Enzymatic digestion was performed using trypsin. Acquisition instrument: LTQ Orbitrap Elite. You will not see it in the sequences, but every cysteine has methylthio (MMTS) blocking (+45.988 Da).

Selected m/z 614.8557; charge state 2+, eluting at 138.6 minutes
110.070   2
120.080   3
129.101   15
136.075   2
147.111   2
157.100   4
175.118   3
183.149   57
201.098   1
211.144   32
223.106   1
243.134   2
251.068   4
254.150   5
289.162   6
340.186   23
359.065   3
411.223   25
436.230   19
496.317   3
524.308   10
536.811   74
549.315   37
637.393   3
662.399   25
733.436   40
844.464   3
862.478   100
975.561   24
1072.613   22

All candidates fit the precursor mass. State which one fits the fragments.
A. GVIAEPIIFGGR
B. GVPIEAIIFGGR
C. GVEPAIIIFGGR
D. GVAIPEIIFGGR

GVPIEAIIFGGR, option B.

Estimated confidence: 0.99
Peak annotations:
immonium F: 120.080
a2: 129.101
y1: 175.118
PI-CO internal: 183.149
PI internal: 211.144
IE internal: 243.134
b3: 254.150
y3: 289.162
PIE internal: 340.186
PIEA internal: 411.223
y4: 436.230
PIEAI internal: 524.308
y10++: 536.811
y5: 549.315
PIEAII internal: 637.393
y6: 662.399
y7: 733.436
y8-H2O: 844.464
y8: 862.478
y9: 975.561
y10: 1072.613